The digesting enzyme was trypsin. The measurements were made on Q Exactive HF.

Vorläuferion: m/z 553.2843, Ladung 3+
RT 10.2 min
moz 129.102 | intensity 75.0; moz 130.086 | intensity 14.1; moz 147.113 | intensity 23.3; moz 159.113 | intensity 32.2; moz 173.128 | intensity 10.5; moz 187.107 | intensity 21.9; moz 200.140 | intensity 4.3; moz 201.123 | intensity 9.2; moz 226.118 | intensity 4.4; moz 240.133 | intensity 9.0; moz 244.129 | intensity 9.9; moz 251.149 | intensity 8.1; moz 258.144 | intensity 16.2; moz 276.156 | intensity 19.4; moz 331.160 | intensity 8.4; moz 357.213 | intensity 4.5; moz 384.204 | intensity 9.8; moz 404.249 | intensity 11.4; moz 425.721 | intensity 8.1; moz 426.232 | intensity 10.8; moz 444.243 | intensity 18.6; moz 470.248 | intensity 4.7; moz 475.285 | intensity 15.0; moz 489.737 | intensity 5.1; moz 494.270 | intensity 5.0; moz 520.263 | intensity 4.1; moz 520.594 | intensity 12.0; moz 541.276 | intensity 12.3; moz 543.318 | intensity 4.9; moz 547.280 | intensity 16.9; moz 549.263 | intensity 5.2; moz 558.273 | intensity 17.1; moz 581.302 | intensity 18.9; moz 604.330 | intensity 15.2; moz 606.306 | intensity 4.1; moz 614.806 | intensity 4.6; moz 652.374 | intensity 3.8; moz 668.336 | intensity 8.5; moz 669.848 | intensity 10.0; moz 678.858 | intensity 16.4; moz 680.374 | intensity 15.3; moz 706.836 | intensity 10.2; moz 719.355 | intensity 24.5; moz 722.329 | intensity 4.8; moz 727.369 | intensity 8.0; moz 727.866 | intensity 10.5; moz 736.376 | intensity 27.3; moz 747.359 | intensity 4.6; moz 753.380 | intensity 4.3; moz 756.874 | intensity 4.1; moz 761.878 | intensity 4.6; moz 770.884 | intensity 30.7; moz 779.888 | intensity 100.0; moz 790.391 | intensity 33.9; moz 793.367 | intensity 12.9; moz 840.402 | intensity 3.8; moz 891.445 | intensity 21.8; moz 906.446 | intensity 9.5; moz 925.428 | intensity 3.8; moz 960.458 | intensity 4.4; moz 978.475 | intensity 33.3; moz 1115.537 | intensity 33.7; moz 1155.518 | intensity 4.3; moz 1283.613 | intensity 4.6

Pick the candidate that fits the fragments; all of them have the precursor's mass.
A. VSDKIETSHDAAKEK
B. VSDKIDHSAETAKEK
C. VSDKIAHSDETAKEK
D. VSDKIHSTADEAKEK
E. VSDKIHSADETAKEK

Choose D, VSDKIHSTADEAKEK. The matched b and y ions number 12 for A, 12 for B, 12 for C, 21 for D and 17 for E.

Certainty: 99%
Labelled peaks: 147.113 -> y1 +K, 276.156 -> y2 +E, 404.249 -> y3 +K, 475.285 -> y4 +A, 604.330 -> y5 +E, 719.355 -> y6 +D, 790.391 -> y7 +A, 891.445 -> y8 +T, 978.475 -> y9 +S, 489.737 -> y9++, 1115.537 -> y10 +H, 558.273 -> y10++, 614.806 -> y11++ +I, 678.858 -> y12++ +K, 736.376 -> y13++ +D, 779.888 -> y14++ +S, 520.263 -> y14+++, 187.107 -> b2 +VS, 543.318 -> b5 +DKI, 680.374 -> b6 +H, 384.204 -> b7++ +S, 470.248 -> b9++ +TA, 129.102 -> y1-H2O, 130.086 -> y1-NH3, 258.144 -> y2-H2O, 960.458 -> y9-H2O, 549.263 -> y10-H2O++, 606.306 -> y11-NH3++, 669.848 -> y12-H2O++, 727.369 -> y13-H2O++, 727.866 -> y13-NH3++, 770.884 -> y14-H2O++, 425.721 -> b8-H2O++, 747.359 -> b14-H2O++, 159.113 -> a2, 652.374 -> a6, 547.280 -> parent-H2O+++, 200.140 -> int AK, 244.129 -> int DK, 251.149 -> int IH, 331.160 -> int SDK, 357.213 -> int DKI, 444.243 -> int SDKI, 494.270 -> int DKIH